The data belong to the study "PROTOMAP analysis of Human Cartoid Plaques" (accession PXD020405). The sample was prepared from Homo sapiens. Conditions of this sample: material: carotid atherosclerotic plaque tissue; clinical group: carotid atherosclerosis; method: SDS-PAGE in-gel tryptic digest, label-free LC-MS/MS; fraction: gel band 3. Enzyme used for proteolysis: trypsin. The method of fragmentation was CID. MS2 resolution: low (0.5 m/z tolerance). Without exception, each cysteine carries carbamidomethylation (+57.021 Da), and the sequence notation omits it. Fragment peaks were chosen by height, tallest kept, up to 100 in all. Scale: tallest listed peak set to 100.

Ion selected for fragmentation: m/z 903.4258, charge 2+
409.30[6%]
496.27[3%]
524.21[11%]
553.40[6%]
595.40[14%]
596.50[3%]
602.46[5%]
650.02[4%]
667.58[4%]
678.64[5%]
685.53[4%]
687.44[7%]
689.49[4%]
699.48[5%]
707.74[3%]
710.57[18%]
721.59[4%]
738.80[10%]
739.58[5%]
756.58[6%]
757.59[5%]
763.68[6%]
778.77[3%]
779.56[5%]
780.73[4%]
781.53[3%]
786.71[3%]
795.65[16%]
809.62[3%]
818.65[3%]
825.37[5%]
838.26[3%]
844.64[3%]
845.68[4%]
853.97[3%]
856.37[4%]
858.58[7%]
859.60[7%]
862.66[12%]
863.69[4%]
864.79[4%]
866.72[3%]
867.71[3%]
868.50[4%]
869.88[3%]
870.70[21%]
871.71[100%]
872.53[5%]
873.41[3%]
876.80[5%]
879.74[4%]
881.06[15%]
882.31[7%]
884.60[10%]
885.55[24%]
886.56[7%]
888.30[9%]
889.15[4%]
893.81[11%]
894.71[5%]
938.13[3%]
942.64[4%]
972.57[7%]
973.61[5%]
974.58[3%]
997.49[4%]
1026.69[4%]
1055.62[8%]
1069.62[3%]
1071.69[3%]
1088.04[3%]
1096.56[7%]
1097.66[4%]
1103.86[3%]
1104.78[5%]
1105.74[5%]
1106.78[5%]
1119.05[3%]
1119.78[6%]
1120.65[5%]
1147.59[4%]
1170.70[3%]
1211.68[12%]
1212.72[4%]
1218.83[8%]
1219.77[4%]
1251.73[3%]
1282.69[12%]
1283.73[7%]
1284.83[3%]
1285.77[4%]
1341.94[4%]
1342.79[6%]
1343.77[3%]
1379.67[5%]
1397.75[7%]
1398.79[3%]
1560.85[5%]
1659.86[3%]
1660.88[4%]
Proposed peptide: SELGHYM[Oxidation]YVDSVYVK 99%
Mods: oxidation on M7 | Molecular formula: C82H120N18O26S | Calculated mass: 1804.8342 Da | Mass error: +1.6 ppm | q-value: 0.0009 | From protein: MAM domain-containing protein 2 (MAMDC2, Q7Z304) | Protein positions: 212-226 | Taxon: Homo sapiens | Precursor neutral mass: 1804.837 Da | Order taken from the database: S1-E2, G4-H5, S11-V12
Fragment matches: 409.30 y3, 496.27 a5, 524.21 b5, 595.40 y5, 596.50 y5 13C, 687.44 b6, 710.57 y6 or y11++, 738.80 y12++, 795.65 y13++, 809.62 y7, 972.57 y8, 973.61 y8 13C, 997.49 b8, 1096.56 b9, 1097.66 b9 13C, 1211.68 b10, 1212.72 b10 13C, 1282.69 y10, 1283.73 y10 13C, 1379.67 b12-H2O, 1397.75 b12, 1398.79 b12 13C, 1560.85 b13, 1659.86 b14, 1660.88 b14 13C